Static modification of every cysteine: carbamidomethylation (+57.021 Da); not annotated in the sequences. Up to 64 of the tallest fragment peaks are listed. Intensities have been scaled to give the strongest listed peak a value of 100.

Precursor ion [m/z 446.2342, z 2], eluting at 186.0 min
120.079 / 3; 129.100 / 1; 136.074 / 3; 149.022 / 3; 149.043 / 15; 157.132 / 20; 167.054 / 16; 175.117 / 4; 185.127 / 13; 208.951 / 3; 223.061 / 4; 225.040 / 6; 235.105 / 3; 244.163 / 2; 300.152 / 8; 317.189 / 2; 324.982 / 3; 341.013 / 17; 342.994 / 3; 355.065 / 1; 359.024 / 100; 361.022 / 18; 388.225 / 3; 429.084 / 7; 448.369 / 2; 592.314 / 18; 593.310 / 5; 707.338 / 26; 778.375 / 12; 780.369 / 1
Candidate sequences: {"IADFGAAAR": "firm, 99%"}
PTMs: none
Molecular formula: C39H62N12O12
Precursor mass error: -8.0 ppm
Cleavages seen: 6 of 8
Order taken from the database: F4-G5
Matched peaks:
imm(F): 120.079
a2: 157.132
y1: 175.117
b2: 185.127
b3: 300.152
y3: 317.189
y4: 388.225
y6: 592.314
y7: 707.338
y8: 778.375

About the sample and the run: In terms of species, the sample is from Homo sapiens. The sample: extract: multidrug inhibitor bead kinase enrichment; method: 2 m monolithic silica-C18 column, Q Exactive. The proteins were cleaved with trypsin. Fragmentation type: HCD.